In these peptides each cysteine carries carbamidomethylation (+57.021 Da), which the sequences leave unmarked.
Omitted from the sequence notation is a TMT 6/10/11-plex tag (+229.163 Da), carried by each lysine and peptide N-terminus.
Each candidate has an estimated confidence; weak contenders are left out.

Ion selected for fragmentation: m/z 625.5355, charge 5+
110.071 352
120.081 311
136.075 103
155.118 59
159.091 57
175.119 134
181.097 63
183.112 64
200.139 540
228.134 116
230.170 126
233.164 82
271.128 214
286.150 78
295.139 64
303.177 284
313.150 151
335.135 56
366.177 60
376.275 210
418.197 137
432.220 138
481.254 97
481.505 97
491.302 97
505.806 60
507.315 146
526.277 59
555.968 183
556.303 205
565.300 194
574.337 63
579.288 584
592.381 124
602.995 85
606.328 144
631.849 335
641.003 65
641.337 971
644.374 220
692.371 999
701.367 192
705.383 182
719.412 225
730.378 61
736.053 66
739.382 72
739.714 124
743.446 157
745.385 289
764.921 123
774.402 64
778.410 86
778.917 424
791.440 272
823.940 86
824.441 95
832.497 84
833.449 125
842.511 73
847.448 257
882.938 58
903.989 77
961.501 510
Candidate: FFKEHDFFHLDPTNVVLFEQR [99%]
Precursor mass error: +0.9 ppm
Backbone bonds with an ion: 15 of 20
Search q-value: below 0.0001
Source protein: UDP-N-acetylhexosamine pyrophosphorylase-like protein 1 (Uap1l1, Q3TW96)
Residues: 180-200
Species: Mus musculus
Neutral mass: 3122.641 Da
Labelled peaks: 110.07 [immonium H]; 120.08 [immonium F]; 175.12 [y1]; 230.17 [intact tag]; 286.15 [y2-17]; 295.14 [int. PTN-18]; 303.18 [y2]; 313.15 [int. PTN]; 366.18 [int. HLD]; 432.22 [y3]; 505.81 [b4(2+)]; 565.30 [b9(3+)]; 574.34 [b5(2+)]; 579.29 [y4]; 603.00 [b10(3+)]; 631.85 [b6(2+)]; 641.34 [b11(3+)]; 692.37 [y5]; 705.38 [b7(2+)]; 745.39 [b14(3+)]; 778.41 [b15(3+)]; 778.92 [b8(2+)]; 791.44 [y6]; 847.45 [b9(2+)]; 903.99 [b10(2+)]; 961.50 [b11(2+)]

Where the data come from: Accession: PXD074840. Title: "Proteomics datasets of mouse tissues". Origin (species): Mus musculus. Sample details: strain: C57BL/6N; sex: male and female mixed in TMT set. Digestion of the proteins employed trypsin. Fragmentation was carried out by HCD, with Orbitrap Exploris 240 as the instrument.